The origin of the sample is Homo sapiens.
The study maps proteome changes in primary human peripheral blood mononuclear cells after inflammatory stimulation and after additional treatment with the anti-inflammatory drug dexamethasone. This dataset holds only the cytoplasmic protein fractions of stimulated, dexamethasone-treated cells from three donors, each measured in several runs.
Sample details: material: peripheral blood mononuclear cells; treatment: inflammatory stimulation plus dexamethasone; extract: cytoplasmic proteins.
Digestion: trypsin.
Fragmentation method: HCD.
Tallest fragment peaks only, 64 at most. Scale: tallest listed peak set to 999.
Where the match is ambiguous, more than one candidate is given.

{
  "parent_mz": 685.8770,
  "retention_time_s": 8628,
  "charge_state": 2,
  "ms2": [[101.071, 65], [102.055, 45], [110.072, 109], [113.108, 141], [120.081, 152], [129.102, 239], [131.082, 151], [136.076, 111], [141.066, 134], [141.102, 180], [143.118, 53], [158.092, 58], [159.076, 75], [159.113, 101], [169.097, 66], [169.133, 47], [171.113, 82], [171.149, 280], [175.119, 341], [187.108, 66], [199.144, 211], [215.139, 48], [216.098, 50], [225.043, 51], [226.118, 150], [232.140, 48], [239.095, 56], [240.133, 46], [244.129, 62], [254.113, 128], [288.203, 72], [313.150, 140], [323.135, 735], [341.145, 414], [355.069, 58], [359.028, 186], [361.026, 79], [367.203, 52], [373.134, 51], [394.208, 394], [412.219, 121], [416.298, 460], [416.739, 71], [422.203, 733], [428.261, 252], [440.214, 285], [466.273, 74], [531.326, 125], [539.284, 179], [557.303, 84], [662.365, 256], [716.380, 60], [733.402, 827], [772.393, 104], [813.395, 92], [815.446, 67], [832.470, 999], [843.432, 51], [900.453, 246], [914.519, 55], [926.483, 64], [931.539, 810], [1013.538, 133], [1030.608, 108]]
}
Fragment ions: 175.12 = y1, 288.20 = y2, 416.30 = y3, 531.33 = y4, 662.37 = y5, 733.40 = y6, 367.20 = y6^2, 832.47 = y7, 416.74 = y7^2, 931.54 = y8, 466.27 = y8^2, 1030.61 = y9, 254.11 = b3, 341.15 = b4, 440.21 = b5, 539.28 = b6, 158.09 = y1-NH3, 716.38 = y6-NH3, 815.45 = y7-NH3, 914.52 = y8-NH3, 323.14 = b4-H2O, 422.20 = b5-H2O, 226.12 = a3, 313.15 = a4, 412.22 = a5, 131.08 = int. AS-CO, 141.07 = int. AS-H2O, 143.12 = int. VA-CO, 159.08 = int. AS, 159.11 = int. SV-CO, 169.10 = int. SV-H2O, 171.11 = int. VA, 171.15 = int. VV-CO, 187.11 = int. SV, 199.14 = int. VV, 244.13 = int. DK, 101.07 = imm Q
Matches: {"(pyro)-QAASVVVAMDKLR": 0.99}
Error: +0.5 ppm
Share of listed intensity explained: 74%
Cleavages seen: 10 of 12
Protein: Interleukin-1 beta (IL1B, P01584)
Position in protein: 63-75
Organism: Homo sapiens
Precursor neutral mass: 1369.739 Da
Stretches of unproven order: Q1-A3